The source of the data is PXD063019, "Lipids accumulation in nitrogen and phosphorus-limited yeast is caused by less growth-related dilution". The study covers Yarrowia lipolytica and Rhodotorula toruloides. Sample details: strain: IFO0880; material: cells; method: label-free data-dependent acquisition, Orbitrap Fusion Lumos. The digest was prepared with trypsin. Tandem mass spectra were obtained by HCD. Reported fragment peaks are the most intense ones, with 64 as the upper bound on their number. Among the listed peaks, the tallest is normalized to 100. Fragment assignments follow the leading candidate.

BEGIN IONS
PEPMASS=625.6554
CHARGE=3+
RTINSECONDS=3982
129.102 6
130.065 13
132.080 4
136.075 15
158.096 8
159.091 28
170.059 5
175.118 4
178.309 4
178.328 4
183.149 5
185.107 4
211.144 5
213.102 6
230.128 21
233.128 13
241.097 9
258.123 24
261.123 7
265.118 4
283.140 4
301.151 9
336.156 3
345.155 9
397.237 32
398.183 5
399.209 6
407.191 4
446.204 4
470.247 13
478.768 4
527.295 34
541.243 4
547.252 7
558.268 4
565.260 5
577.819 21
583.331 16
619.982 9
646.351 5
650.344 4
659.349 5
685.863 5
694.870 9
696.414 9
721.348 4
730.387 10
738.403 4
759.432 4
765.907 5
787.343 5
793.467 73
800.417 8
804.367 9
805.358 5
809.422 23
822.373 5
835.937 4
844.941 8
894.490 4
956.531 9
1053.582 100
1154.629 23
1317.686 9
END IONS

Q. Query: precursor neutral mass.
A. The expression (m/z − 1.00728) × 3 evaluates to 1873.944 Da.

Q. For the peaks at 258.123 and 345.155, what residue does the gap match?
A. Gap: 87.032 | Match: serine (S) | Residue mass: 87.032

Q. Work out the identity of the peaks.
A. y9 at 1053.582, y7 at 793.467, y9++ at 527.295, y7++ at 397.237, W immonium at 159.091, b2 at 258.123, y15++ at 809.422, y10 at 1154.629, y10++ at 577.819, a2 at 230.128, y5 at 583.331, Y immonium at 136.075, y4 at 470.247, internal-PY-CO at 233.128, y13++ at 730.387, y12++ at 694.870, y11 at 1317.686, b8-H2O at 804.367, internal-ASAA at 301.151, y6 at 696.414, y8 at 956.531, b3 at 345.155, parent-NH3+++ at 619.982, y16++ at 844.941, y15-H2O++ at 800.417, internal-PY at 261.123, y3 at 399.209, y11++ at 659.349, y14++ at 765.907, internal-PL-CO at 183.149, internal-PL at 211.144, y12-H2O++ at 685.863, b4-H2O at 398.183, b8 at 822.373, y1 at 175.118, internal-AAYT at 407.191, y11-H2O++ at 650.344, internal-YT at 265.118, b6 at 558.268, y8++ at 478.768, y16-H2O++ at 835.937, internal-AYT at 336.156

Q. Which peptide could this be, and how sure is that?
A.
* WASAAAYTPYPLLASHR 99%

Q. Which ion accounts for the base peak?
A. m/z 1053.582: y9, the last 9 residues (PYPLLASHR), charge 1+.

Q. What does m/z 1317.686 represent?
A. That's y11 at m/z 1317.686, in other words the last 11 residues (YTPYPLLASHR), charge 1+.